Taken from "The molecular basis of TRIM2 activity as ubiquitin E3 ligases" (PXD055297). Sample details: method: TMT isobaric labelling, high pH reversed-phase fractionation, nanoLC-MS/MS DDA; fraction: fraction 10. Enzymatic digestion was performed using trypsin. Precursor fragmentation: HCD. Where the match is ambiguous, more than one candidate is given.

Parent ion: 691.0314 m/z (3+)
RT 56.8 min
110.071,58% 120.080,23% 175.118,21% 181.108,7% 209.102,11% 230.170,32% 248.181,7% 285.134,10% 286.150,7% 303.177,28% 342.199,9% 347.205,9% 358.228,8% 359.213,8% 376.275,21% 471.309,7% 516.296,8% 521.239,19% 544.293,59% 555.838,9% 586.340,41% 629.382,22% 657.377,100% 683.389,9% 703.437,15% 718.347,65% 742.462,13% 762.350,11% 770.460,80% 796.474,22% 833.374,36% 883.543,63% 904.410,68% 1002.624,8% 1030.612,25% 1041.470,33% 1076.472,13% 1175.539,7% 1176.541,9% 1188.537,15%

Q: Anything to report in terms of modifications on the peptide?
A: Yes. Modification(s): a TMT 6/10/11-plex tag on the N-terminus.

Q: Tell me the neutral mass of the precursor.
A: 2070.072 Da; that is (m/z − 1.00728) times 3.

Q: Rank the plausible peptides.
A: [+229.1629]-EGQLILFHADGQTEQR [99%]

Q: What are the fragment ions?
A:
110.07 imm. H
120.08 imm. F
175.12 y1
181.11 internal HA-CO
209.10 internal HA
230.17 intact tag
285.13 internal FH
286.15 y2-NH3
303.18 y2
359.21 b1
516.30 a3
521.24 y9(2+)
544.29 b3
629.38 a4
657.38 b4
718.35 y6
742.46 a5
770.46 b5
833.37 y7
883.54 b6
904.41 y8
1002.62 a7
1030.61 b7
1041.47 y9
1188.54 y10